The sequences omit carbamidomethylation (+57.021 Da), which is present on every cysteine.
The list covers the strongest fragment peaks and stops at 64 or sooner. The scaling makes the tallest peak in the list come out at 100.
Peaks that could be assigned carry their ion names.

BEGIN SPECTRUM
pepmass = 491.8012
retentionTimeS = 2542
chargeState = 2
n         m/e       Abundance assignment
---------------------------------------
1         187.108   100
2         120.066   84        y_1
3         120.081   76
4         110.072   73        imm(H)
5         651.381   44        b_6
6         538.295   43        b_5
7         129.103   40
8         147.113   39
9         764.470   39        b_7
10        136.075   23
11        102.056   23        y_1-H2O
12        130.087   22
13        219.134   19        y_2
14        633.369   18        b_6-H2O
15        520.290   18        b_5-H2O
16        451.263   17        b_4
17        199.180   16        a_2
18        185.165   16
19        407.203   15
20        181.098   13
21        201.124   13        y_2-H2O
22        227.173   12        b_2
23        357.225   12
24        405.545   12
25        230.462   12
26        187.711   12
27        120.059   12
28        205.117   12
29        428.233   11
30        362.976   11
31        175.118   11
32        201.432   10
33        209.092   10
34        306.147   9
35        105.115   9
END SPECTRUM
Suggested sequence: LLSHSLLVT (firm, 99%)
Chemical formula: C45H79N11O13 | Theoretical neutral mass: 981.5859 Da | Precursor error: +2.0 ppm | Backbone bonds with an ion: 6 of 8 | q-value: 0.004 | Protein match: Hemoglobin subunit alpha (HBA, P01966) | Position in protein: 101-109 | Organism: Bos taurus | Precursor neutral mass: 981.588 Da

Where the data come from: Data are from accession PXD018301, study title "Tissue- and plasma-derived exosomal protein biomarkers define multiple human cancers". Organisms in this study: Homo sapiens and Mus musculus. The digestion used trypsin. Fragmentation: HCD.